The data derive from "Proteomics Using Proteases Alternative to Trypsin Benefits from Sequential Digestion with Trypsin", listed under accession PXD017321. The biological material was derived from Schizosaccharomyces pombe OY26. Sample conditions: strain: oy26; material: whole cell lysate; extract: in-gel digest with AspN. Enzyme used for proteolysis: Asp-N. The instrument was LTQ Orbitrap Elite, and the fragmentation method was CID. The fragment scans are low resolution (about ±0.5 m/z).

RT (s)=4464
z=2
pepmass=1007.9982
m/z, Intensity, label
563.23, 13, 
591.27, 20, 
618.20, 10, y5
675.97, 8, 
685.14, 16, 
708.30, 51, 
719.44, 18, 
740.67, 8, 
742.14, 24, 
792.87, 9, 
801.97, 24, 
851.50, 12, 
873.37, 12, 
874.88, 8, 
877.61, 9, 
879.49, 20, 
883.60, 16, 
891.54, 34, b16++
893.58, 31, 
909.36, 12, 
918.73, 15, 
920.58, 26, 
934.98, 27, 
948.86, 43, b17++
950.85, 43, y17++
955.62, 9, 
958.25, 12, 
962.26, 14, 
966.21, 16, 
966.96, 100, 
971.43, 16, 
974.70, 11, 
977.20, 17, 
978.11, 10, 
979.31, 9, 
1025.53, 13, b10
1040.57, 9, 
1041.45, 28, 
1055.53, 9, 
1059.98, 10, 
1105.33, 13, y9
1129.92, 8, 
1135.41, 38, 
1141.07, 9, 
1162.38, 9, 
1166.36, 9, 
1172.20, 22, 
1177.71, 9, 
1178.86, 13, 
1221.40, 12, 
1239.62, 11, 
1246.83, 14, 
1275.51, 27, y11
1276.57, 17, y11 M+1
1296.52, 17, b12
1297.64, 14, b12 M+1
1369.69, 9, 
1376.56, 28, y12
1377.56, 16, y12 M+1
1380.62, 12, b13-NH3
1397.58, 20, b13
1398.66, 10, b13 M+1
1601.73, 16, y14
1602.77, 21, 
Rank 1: DLANPKTGIDRDTPTWNT [almost certain, 99%]
Mods: none
Theoretical neutral mass: 2013.9756 Da
Precursor error: +3.1 ppm
Explained intensity: 29%
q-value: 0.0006
Protein match: 1,3-beta-glucanosyltransferase gas2 (gas2, Q9USU5)
Order taken from the database: L2-N4, P5-K6, G8-I9, R11-D12, P14-W16